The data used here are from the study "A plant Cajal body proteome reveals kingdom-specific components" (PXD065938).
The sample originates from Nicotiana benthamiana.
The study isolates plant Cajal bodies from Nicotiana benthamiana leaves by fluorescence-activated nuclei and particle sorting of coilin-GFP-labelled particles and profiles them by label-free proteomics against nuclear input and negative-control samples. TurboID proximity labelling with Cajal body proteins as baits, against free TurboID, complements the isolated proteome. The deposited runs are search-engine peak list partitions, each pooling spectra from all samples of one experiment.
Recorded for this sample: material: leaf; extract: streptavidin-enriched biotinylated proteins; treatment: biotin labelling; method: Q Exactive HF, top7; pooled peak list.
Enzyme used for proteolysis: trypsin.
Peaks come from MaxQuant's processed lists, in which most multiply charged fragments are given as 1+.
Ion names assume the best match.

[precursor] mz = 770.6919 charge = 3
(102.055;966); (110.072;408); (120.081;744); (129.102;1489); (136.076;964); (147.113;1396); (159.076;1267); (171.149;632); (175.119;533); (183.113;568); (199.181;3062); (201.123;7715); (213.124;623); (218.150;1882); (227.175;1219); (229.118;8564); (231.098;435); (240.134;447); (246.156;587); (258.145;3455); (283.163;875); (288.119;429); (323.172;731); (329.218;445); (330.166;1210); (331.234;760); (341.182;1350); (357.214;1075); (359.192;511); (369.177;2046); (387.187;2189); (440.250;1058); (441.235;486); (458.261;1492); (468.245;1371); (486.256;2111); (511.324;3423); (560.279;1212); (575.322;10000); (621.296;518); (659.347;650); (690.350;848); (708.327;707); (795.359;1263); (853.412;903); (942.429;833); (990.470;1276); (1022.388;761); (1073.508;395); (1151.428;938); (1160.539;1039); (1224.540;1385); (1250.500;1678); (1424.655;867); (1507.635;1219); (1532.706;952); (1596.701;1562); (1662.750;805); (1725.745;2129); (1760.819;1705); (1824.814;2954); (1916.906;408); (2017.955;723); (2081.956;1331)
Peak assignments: immonium E = 102.055; immonium H = 110.072; y1-H2O = 129.102; immonium Y = 136.076; y1 = 147.113; int. TG = 159.076; a2 = 201.123; y2 = 218.150; b2 = 229.118; int. ET = 231.098; int. TGV-H2O = 240.134; int. TGV = 258.145; int. ETG = 288.119; b3 = 330.166; y3 = 331.234; int. TGVV = 357.214; a4 = 359.192; b4-H2O = 369.177; b4 = 387.187; a5 = 458.261; b5-H2O = 468.245; b5 = 486.256; y5-CH4SO = 511.324; y5 = 575.322; y6 = 690.350; y7 = 853.412; y8 = 990.470; y9-CH4SO = 1073.508; y10-CH4SO = 1160.539; y10 = 1224.540; y12 = 1424.655; y14-CH4SO = 1532.706; y14 = 1596.701; y15 = 1725.745; y16-CH4SO = 1760.819; y16 = 1824.814; y18-CH4SO = 1916.906; y19-CH4SO = 2017.955; y19 = 2081.956
Possible peptides:
#1 VETGVVEGDTVSM[Oxidation]HYDPM[Oxidation]IAK, 0.99
PTMs: oxidation on M13 and oxidation on M18; Formula: C98H156N24O36S2; Error: -0.7 ppm; Share of listed intensity explained: 76%; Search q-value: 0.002; Observed mass: 2309.054 Da